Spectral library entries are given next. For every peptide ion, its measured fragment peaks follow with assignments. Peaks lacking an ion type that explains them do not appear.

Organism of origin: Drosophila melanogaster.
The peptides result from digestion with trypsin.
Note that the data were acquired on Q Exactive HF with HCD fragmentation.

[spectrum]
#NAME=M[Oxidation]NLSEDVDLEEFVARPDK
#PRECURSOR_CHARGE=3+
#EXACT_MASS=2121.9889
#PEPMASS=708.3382
        peak  mass/charge   I(rel) (%)   Annotation
           1      147.114           12           y1
           2      198.088           22     b2-CH4SO
           3      201.124           12  LS internal
           4      243.134           12  LE internal
           5      245.059           20       b2-NH3
           6      262.085           70           b2
           7      311.172           23     b3-CH4SO
           8      332.108           23 SED internal
           9      359.193           32           y3
          10      375.171           57           b3
          11      515.296           27           y4
          12      569.297           11       y5-NH3
          13      586.333           75           y5
          14      685.404           52           y6
          15      689.251           11       b6-NH3
          16      706.278           18           b6
          17      766.882           23        y13++
          18      831.410           26        y14++
          19      832.467          100           y7
          20      856.371           15     b8-CH4SO
          21      874.924           91        y15++
          22      903.350           12       b8-NH3
          23      920.377           38           b8
          24      931.460           41        y16++
          25      943.516           27       y8-H2O
          26      961.510           91           y8
          27      988.485           12        y17++
          28     1072.543           15       y9-H2O
          29     1090.552           81           y9
          30     1203.645           28          y10
          31     1318.656           54          y11
Estimated probability: 0.99

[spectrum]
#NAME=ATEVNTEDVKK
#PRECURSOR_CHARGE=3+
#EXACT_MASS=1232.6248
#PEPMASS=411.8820
        peak  mass/charge   I(rel) (%)   Annotation
           1      102.056           45   E immonium
           2      129.103           86       y1-H2O
           3      130.087           23       y1-NH3
           4      145.097           65           a2
           5      147.113           77           y1
           6      155.082           15       b2-H2O
           7      173.092           37           b2
           8      275.209           33           y2
           9      284.124           23       b3-H2O
          10      374.276           19           y3
          11      489.304           46           y4
          12      522.277           21     y9-H2O++
          13      618.348           43           y5
          14      719.393           51           y6
          15      833.442          100           y7
          16      932.500           42           y8
Estimated probability: 0.99

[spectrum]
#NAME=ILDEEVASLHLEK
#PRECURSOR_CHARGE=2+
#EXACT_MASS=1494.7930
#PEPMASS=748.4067
        peak  mass/charge   I(rel) (%)   Annotation
           1      199.181           50           a2
           2      227.178           15           b2
           3      229.120           17  LD internal
           4      526.303           22           y4
           5      797.462           49           y7
           6      896.529           40           y8
           7     1025.553           17           y9
           8     1154.606           29          y10
           9     1269.640          100          y11
Estimated probability: 0.99

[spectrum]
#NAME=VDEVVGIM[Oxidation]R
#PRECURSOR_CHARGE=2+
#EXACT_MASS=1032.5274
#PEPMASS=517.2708
        peak  mass/charge   I(rel) (%)   Annotation
           1       72.082           92   V immonium
           2       86.097          100 L/I immonium
           3      215.103           52           b2
           4      245.079           26  DE internal
           5      344.149           92           b3
           6      428.262           64     y4-CH4SO
           7      492.260           75           y4
           8      527.331           71     y5-CH4SO
           9      591.331           88           y5
          10      690.395           26           y6
Estimated probability: 0.99